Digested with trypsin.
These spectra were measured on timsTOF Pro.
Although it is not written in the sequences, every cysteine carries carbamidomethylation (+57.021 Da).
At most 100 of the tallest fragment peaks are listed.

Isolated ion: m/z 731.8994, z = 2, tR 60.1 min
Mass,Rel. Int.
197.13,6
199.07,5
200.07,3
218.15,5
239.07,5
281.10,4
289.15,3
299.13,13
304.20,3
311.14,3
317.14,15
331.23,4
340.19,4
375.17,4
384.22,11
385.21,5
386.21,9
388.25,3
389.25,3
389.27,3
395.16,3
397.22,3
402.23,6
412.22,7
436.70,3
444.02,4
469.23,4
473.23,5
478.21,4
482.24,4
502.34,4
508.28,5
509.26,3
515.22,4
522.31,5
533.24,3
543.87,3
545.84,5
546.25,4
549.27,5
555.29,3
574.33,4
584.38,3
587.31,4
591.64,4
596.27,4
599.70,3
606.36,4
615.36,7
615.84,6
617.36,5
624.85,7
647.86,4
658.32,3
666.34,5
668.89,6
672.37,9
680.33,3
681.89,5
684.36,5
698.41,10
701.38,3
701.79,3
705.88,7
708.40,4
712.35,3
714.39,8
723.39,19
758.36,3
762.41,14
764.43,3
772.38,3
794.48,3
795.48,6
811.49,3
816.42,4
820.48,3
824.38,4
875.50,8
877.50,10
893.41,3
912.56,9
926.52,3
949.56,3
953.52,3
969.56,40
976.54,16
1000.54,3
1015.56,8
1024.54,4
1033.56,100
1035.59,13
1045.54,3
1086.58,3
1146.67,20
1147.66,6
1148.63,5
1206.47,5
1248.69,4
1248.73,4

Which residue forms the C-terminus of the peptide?
Lysine [K].

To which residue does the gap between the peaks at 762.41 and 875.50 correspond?
The gap amounts to 113.09; the matching residue is leucine or isoleucine (L/I) at residue mass 113.08.

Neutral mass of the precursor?
Subtract 1.00728 from the m/z and multiply the result by 2: 1461.784 Da.

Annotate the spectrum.
b2-17 at 199.07; y2 at 218.15; a3 at 289.15; b3-18 at 299.13; b3 at 317.14; y3 at 331.23; LNM(ox) internal at 375.17; y4 at 388.25; b4-18 at 412.22; b5-18 at 469.23; y10-18^2 at 508.28; y6-64 at 584.38; y12-17^2 at 615.84; y13-18^2 at 672.37; b7-17 at 684.36; y7-64 at 698.41; b7 at 701.38; parent-17^2 at 723.39; y7 at 762.41; y8-64 at 811.49; y8 at 875.50; y10-64 at 969.56; y9 at 976.54; y10-18 at 1015.56; y10 at 1033.56

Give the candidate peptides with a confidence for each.
* TNTIGTLNM(ox)LGLAK (confidence 0.99)

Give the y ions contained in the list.
y2, y3, y4, y7, y8, y9 and y10.

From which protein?
UDP-glucuronic acid decarboxylase 1 (UXS1, A0AAA9T394), residues 178 to 191.

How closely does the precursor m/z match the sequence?
The error is -1.3 ppm, given a calculated m/z of 731.9003.